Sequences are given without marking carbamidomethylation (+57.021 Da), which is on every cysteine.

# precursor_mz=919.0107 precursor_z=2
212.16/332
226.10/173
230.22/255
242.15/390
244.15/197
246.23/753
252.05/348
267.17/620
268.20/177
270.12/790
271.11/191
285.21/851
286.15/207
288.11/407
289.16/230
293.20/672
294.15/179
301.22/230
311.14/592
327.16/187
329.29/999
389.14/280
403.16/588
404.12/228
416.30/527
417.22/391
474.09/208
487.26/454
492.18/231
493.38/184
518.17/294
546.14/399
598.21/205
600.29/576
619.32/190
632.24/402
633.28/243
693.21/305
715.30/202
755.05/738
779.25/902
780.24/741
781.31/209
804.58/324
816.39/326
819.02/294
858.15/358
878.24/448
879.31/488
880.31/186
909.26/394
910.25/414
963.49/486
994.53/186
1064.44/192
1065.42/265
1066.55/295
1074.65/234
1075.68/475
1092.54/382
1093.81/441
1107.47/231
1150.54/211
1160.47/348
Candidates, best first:
1) KTVPTAFEFTDIAGIVK - 99%
Modifications: none; Elemental formula: C86H137N19O25; Theoretical neutral mass: 1836.0033 Da; Mass error: +1.9 ppm; Share of listed intensity explained: 34%; Bond coverage: 11 of 16; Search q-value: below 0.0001; Precursor neutral mass: 1836.007 Da
Peak annotations: 246.23 = y2 +VK; 416.30 = y4 +GI; 487.26 = y5 +A; 600.29 = y6 +I; 715.30 = y7 +D; 816.39 = y8 +T; 963.49 = y9 +F; 1092.54 = y10 +E; 755.05 = y14++; 804.58 = y15++ +V; 230.22 = b2 +KT; 329.29 = b3 +V; 598.21 = b6 +PTA; 619.32 = b11++; 1074.65 = y10-H2O; 212.16 = b2-H2O; 311.14 = b3-H2O; 301.22 = a3; 910.25 = prec-H2O++

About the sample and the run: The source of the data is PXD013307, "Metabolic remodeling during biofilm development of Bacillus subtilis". The sample analysed here came from Bacillus subtilis subsp. subtilis NCIB 3610 = ATCC 6051 = DSM 10. Experimental condition: strain: NCIB 3610; material: pellicle biofilm cells; time: 28 h. Digested with trypsin. Ion dissociation was performed by HCD. The fragment scans are low resolution (about ±0.5 m/z).